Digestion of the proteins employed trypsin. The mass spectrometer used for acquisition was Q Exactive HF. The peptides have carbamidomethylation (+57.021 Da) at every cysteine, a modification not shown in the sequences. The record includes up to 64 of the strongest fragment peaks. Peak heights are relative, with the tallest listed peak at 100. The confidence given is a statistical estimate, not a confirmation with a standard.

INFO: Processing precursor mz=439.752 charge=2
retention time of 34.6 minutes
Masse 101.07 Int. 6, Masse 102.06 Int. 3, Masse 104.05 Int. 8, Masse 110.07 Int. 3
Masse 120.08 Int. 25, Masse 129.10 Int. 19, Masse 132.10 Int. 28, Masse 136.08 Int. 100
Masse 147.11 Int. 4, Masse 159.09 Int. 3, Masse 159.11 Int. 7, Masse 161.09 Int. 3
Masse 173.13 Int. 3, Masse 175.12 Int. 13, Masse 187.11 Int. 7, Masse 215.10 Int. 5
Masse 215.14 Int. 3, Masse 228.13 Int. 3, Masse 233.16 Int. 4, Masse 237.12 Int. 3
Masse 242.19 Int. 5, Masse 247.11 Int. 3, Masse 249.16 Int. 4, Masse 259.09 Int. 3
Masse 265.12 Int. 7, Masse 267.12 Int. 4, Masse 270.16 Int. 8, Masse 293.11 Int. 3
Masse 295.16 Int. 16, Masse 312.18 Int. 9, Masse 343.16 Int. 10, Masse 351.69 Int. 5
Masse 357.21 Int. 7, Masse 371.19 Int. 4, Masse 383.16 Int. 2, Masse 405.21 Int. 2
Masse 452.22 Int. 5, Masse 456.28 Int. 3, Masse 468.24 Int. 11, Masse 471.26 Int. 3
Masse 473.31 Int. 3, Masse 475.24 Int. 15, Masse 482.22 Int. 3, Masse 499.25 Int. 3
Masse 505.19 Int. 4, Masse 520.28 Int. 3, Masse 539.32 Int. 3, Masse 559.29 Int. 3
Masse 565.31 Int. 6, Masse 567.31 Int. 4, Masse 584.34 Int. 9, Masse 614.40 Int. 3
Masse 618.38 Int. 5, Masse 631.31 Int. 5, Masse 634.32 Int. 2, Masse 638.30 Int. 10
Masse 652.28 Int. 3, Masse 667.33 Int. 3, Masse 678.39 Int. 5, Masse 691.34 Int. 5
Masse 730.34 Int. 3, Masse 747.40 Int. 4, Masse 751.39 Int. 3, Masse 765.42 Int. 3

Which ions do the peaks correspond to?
[(101.07, "immonium Q"), (132.10, "y1+"), (136.08, "immonium Y"), (242.19, "b2+"), (295.16, "y2+"), (343.16, "int(DVQ)"), (357.21, "b3+"), (405.21, "y3-H2O+"), (456.28, "b4+"), (471.26, "int(KDVQ)"), (567.31, "b5-NH3+"), (584.34, "b5+"), (747.40, "b6+")]

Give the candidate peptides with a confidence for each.
LKDVQYI
Certainty: 99%

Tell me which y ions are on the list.
y1 and y2.